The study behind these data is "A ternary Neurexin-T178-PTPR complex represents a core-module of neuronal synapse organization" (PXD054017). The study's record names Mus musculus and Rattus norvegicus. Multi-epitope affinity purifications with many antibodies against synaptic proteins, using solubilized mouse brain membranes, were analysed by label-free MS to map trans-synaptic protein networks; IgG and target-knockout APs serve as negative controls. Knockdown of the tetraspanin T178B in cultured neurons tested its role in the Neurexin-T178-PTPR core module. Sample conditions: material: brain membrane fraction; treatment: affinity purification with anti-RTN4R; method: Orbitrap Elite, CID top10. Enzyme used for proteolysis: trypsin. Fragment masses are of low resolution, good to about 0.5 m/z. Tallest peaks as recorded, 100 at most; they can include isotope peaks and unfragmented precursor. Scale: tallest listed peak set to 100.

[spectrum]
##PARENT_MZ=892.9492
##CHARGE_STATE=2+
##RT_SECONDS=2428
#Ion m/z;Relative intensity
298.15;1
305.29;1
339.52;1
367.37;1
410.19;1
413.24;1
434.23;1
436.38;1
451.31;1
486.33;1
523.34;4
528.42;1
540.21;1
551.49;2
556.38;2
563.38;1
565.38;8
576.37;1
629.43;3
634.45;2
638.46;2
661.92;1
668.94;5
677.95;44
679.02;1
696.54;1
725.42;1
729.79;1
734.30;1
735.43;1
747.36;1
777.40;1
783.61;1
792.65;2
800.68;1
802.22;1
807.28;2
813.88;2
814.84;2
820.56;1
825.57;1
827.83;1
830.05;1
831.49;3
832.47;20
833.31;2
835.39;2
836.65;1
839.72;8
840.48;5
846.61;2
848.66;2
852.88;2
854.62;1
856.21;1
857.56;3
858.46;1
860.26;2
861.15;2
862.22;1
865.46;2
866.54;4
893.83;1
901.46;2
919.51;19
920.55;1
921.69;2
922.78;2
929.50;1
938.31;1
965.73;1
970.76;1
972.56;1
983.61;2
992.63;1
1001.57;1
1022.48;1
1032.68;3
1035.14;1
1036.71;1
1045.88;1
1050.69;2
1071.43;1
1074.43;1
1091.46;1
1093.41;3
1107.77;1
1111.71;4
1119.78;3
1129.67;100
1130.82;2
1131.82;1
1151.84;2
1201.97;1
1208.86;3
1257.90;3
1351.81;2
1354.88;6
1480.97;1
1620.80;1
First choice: [Formyl]-SLSDPKPLSPTAEESAK (probable, 85%); or other (outside chance, 15%)
Calculated mass: 1783.8840 Da
Explained intensity: 63%
Backbone bonds with an ion: 7 of 16
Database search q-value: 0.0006
Precursor neutral mass: 1783.884 Da
Peak annotations: y11 = 1129.67, y13 2+ = 677.95, y8 = 832.47, y9 = 919.51, y11 2+ = 565.38, y13 = 1354.88, y13-H2O 2+ = 668.94, y11-H2O = 1111.71, b8 = 866.54, y12 2+ = 629.43, y12 = 1257.90, y16 2+ = 835.39, b10 = 1050.69, y11 iso1 = 1130.82, y8 iso1 = 833.31, y9 iso1 = 920.55